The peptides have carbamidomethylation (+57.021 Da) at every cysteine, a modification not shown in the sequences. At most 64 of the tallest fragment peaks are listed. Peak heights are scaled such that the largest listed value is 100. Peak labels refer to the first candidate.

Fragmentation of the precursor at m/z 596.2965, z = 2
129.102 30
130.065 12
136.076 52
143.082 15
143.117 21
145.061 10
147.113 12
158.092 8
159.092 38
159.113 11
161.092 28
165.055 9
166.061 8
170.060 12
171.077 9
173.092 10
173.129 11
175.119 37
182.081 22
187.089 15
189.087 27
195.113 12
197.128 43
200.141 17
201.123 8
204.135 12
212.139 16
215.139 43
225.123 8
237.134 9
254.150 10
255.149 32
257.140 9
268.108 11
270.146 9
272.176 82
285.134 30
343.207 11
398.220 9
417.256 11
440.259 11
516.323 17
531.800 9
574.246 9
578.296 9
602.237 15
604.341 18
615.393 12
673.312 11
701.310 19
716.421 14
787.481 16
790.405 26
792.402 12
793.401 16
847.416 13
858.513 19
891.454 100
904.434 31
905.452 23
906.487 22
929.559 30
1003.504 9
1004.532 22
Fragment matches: {"y1": 147.11, "y2": 204.14, "y4": 440.26, "y7": 847.42, "y8": 904.43, "y9": 1003.50, "b2": 189.09, "y1-18": 129.10, "b2-18": 171.08, "b3-18": 270.15, "a2": 161.09}
Best match: TSVGMFEHVGK (85%)
Modifications: none; Chemical formula: C52H82N14O16S; Explained intensity: 15%; Bond coverage: 6 of 10; Source protein: Cyclopropane-fatty-acyl-phospholipid synthase (cfa, Q1LK06); Residues: 244-254; Precursor neutral mass: 1190.578 Da; Residues the ladder does not order: T1-S2, M5-E7, H8-V9

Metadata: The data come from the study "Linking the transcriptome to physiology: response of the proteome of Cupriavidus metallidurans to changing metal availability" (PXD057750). The sample analysed here came from Cupriavidus metallidurans CH34. Sample conditions: medium: Tris-buffered mineral salt medium with sodium gluconate. Proteins were proteolysed with trypsin. Recorded with HCD fragmentation (instrument: Orbitrap Exploris 480).